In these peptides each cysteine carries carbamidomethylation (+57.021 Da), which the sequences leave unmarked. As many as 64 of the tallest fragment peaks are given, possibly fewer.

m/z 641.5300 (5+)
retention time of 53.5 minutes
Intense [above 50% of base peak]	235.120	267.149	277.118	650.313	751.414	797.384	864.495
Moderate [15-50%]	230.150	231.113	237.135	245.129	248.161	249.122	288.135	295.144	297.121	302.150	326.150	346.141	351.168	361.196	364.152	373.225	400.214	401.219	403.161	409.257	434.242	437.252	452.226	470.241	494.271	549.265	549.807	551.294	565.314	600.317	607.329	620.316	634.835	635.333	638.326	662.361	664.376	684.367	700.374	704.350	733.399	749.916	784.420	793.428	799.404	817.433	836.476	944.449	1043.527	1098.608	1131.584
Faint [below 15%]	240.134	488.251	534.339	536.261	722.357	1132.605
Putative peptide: TVVHGGSLIPHPFGVSLFEGQ(deam)VFFTDWTK
How sure: favoured
Alternative assignments: TVVHGGSLIPHPFGVSLFEGQVFFTDWTK with an M+1 precursor (outside chance)
A deamidated peptide is hard to tell from a heavier isotope of the unmodified one.
Species: Homo sapiens; Neutral mass: 3202.614 Da
Peak identities (first sequence): 248.161 -> y2 +TK | 434.242 -> y3 +W | 549.265 -> y4 +D | 650.313 -> y5 +T | 797.384 -> y6 +F | 944.449 -> y7 +F | 1043.527 -> y8 +V | 437.252 -> b4 | 494.271 -> b5 +G | 551.294 -> b6 +G | 638.326 -> b7 +S | 751.414 -> b8 +L | 864.495 -> b9 +I | 1098.608 -> b11 +PH | 549.807 -> b11(2+) | 700.374 -> b14(2+) +PFG | 749.916 -> b15(2+) +V | 793.428 -> b16(2+) +S | 230.150 -> y2-H2O | 267.149 -> b6-H2O(2+) | 620.316 -> b7-H2O | 733.399 -> b8-H2O | 784.420 -> b16-H2O(2+) | 409.257 -> a4 | 231.113 -> int. FT-H2O | 235.120 -> int. PH | 237.135 -> int. VH | 245.129 -> int. PF | 249.122 -> int. FT | 277.118 -> int. FE | 288.135 -> int. WT | 295.144 -> int. FF | 302.150 -> int. PFG | 346.141 -> int. FTD-H2O | 364.152 -> int. FTD | 401.219 -> int. PFGV | 403.161 -> int. TDW | 488.251 -> int. PFGVS | 536.261 -> int. PHPFG | 635.333 -> int. PHPFGV

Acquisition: Origin (species): Homo sapiens. The enzyme used for digestion was trypsin. Precursors were fragmented using HCD.